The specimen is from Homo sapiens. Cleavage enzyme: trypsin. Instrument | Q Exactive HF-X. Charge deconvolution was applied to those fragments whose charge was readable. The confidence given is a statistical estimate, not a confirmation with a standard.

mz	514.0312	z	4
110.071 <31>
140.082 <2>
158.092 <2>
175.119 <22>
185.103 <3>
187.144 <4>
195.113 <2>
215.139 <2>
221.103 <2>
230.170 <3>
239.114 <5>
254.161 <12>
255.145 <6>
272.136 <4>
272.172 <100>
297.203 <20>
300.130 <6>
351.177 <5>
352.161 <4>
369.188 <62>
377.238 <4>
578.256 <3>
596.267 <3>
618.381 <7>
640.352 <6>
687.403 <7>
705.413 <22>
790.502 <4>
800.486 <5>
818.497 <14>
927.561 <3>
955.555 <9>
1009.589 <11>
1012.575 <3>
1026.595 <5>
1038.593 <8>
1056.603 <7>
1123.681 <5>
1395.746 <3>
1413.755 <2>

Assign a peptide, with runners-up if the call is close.
- [TMT6plex]-FQLSIHTLEDPRDPR (99%)

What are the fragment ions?
110.071 immonium H | 158.092 y1-NH3 | 175.119 y1 | 187.144 int(TL-CO) | 215.139 int(TL) | 221.103 int(HT-H2O) | 230.170 tag ion | 239.114 int(HT) | 254.161 y2-H2O | 255.145 y2-NH3 | 272.136 int(RD) | 272.172 y2 | 369.188 y3-H2O | 377.238 b1 | 618.381 b3 | 640.352 y5 | 687.403 b4-H2O | 705.413 b4 | 790.502 a5 | 800.486 b5-H2O | 818.497 b5 | 927.561 a6 | 955.555 b6 | 1038.593 b7-H2O | 1056.603 b7 | 1395.746 b10-H2O | 1413.755 b10